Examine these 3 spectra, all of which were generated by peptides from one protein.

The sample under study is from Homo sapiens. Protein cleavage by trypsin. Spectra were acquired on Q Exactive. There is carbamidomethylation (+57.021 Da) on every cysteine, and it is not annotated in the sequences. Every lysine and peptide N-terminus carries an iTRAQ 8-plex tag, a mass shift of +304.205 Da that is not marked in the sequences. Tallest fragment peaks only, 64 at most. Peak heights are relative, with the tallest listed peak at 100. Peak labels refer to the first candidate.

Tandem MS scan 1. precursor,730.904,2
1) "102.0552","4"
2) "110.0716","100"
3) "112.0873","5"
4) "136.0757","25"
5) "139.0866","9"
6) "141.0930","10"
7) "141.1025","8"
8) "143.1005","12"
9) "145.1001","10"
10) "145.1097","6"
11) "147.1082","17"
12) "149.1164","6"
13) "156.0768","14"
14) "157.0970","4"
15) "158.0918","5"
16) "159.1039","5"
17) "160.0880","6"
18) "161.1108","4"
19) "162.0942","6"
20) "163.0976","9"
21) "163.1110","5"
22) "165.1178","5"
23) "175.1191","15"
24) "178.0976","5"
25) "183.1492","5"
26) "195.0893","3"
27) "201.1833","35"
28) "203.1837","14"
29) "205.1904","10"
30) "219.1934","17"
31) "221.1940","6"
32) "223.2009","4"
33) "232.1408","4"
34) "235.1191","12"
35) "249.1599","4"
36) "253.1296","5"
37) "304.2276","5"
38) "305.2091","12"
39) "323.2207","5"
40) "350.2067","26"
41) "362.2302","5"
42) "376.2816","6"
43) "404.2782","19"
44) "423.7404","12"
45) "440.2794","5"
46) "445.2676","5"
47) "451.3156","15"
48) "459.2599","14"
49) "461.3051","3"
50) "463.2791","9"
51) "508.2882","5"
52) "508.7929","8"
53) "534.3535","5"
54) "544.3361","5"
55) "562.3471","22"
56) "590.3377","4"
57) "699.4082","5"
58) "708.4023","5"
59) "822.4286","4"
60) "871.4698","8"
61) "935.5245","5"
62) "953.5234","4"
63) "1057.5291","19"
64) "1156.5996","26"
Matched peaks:
102.06,E immonium
112.09,R-NH3 immonium
136.08,Y immonium
158.09,y1-NH3+
175.12,y1+
232.14,y2+
376.28,a1+
404.28,b1+
461.31,b2+
508.29,y4+
562.35,a3+
590.34,b3+
708.40,y6+
822.43,b5-H2O+
871.47,y7+
935.52,b6-H2O+
953.52,b6+
1057.53,y9+
Best hit: VGEYSLYIGR, probability 99%

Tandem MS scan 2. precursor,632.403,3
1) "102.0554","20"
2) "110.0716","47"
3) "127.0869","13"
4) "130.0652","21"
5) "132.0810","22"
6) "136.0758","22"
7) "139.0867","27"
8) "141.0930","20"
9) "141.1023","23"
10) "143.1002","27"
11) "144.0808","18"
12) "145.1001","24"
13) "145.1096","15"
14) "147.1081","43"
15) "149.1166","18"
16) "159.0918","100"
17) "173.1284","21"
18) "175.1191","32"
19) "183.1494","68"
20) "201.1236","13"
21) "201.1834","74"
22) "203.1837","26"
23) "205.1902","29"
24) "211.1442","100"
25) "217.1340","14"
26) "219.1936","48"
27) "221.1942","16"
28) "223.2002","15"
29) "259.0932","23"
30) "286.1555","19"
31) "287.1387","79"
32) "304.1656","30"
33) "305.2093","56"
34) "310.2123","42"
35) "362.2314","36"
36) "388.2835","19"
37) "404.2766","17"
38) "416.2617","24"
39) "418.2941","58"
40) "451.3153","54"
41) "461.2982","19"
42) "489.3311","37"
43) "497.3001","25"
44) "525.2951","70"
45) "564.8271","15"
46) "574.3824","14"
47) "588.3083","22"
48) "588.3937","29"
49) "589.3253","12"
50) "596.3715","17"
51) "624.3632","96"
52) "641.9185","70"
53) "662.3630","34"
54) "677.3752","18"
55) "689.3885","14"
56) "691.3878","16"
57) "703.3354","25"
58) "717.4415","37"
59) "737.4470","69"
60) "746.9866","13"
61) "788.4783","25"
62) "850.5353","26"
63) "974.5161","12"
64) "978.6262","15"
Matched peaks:
136.08,Y immonium
159.09,W immonium
286.16,y2-H2O+
304.17,y2+
305.21,whole tag
310.21,int. PLV
362.23,b1+
497.30,a2+
525.30,b2+
596.37,a3+
624.36,b3+
641.92,b6++
737.45,b4+
746.99,b8++
850.54,b5+
Best hit: GYVIIKPLVWV, probability 99%
Further peaks fit a co-eluting peptide: LAVEALSSLDGDLAGR/3 at m/z 631.02, with y1+ 175.12, y4+ 416.26, b2+ 489.33, y6+ 588.31, y7+ 703.34, b4+ 717.44, b5+ 788.48

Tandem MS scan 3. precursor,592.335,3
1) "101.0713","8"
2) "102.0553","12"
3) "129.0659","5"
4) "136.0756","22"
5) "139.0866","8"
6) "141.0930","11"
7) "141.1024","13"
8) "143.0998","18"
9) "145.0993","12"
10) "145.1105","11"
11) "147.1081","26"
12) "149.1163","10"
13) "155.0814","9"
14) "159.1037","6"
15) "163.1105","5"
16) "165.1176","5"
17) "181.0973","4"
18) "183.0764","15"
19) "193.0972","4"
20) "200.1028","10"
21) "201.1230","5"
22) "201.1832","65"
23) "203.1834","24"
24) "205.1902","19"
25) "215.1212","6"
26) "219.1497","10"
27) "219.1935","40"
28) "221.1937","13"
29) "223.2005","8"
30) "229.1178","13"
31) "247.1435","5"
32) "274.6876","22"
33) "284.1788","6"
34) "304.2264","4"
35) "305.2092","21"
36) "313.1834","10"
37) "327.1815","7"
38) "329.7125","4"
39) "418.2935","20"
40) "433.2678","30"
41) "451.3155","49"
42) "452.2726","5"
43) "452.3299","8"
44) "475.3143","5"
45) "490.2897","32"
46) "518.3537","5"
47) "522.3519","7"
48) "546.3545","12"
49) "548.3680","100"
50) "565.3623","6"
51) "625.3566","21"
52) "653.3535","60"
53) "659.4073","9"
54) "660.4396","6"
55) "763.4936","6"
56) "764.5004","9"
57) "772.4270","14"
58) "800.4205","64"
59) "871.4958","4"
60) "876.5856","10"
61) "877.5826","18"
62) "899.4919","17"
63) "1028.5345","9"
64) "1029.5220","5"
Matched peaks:
101.07,Q immonium
102.06,E immonium
136.08,Y immonium
200.10,int. AQ
201.12,int. VE-CO
219.15,int. FV-CO
229.12,int. VE
247.14,int. FV
274.69,y2++
305.21,whole tag
433.27,b1+
451.32,y1+
490.29,b2+
548.37,y2+
625.36,a3+
653.35,b3+
772.43,a4+
800.42,b4+
871.50,a5+
899.49,b5+
1028.53,b6+
Best hit: QGYFVEAQPK, probability 99%

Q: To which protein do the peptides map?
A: Serum amyloid P-component (APCS, P02743).

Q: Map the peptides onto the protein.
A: VGEYSLYIGR (87-96), QGYFVEAQPK (140-149), GYVIIKPLVWV (213-223).

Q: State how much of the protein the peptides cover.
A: 31 out of 223 residues (14%).